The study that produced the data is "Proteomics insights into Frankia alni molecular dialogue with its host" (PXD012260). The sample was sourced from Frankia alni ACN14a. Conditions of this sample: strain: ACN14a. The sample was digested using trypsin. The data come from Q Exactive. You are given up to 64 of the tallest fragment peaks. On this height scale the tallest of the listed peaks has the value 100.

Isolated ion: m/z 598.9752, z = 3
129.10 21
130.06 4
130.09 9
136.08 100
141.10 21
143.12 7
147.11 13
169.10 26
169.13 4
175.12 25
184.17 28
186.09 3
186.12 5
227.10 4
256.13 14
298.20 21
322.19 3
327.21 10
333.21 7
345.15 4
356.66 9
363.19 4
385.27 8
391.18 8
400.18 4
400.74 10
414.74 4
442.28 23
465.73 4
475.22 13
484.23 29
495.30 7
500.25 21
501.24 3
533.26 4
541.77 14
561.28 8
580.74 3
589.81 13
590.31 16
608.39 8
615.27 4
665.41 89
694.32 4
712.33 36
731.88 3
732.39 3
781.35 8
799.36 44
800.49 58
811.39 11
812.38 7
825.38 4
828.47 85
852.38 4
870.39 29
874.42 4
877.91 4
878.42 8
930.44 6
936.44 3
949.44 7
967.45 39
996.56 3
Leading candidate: GIRPALGYPASPDHSEK - 0.99
PTMs: none
Elemental formula: C79H123N23O25
Monoisotopic mass: 1793.9060 Da
Bond coverage: 12 of 16
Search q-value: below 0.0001
Protein match: Methionine synthase (metH, Q0RU92)
Protein positions: 1106-1122
Taxon: Frankia alni
What each peak is: 129.10 y1-H2O | 130.09 y1-NH3 | 136.08 immonium Y | 141.10 int PA-CO | 143.12 a2 | 147.11 y1 | 169.10 int PA | 256.13 int PAS | 327.21 b3 | 333.21 b7 2+ | 356.66 y6 2+ | 363.19 y3 | 391.18 y7-H2O 2+ | 400.18 y7 2+ | 414.74 b8 2+ | 475.22 y9-H2O 2+ | 484.23 y9 2+ | 495.30 b5 | 500.25 y4 | 608.39 b6 | 615.27 y5 | 665.41 b7 | 694.32 y6-H2O | 712.33 y6 | 781.35 y7-H2O | 799.36 y7 | 828.47 b8 | 852.38 y8-H2O | 870.39 y8 | 949.44 y9-H2O | 967.45 y9 | 996.56 b10